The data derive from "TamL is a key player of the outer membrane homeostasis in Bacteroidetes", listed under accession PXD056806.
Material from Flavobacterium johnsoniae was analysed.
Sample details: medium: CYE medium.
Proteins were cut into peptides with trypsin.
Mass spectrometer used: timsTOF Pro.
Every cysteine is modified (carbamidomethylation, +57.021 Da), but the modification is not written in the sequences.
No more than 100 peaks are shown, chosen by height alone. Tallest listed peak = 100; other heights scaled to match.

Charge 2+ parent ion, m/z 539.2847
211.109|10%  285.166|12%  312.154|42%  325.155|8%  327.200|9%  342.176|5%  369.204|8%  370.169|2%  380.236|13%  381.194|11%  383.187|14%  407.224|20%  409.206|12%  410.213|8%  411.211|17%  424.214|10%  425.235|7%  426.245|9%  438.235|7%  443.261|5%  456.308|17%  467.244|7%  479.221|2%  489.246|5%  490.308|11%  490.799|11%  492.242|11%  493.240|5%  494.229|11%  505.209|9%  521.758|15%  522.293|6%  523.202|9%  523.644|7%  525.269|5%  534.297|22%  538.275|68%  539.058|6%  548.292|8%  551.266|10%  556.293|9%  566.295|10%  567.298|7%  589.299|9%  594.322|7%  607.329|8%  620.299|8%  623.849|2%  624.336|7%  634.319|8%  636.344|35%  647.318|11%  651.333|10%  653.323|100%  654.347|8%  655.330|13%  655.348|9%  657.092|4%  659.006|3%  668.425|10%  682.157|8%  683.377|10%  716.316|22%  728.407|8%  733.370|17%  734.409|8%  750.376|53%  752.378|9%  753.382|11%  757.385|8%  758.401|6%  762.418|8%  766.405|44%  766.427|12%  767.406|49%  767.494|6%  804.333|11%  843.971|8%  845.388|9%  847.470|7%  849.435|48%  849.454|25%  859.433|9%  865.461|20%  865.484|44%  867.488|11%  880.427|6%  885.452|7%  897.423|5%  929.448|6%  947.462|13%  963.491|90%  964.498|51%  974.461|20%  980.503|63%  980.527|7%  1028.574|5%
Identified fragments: [(438.235, "y4"), (566.295, "y5"), (653.323, "y6"), (766.405, "y7"), (865.484, "y8"), (980.503, "y9"), (312.154, "b3"), (425.235, "b4"), (847.470, "y8-H2O"), (963.491, "y9-NH3"), (407.224, "b4-H2O"), (750.376, "b8-H2O"), (567.298, "y5 M+1"), (964.498, "y9-NH3 M+1")]
Sequence: PDVLSQAGYK (99%)
Modifications: none
Chemical formula: C48H76N12O16
Precursor mass error: +4.3 ppm
Backbone bonds with an ion: 6 of 9
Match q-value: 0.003
Source protein: Phosphomannomutase (SAMN05444388_10393, A0A1M5KJH4)
Residues: 244-253
Organism: Flavobacterium johnsoniae
Peptide ends: one end was not made by the enzyme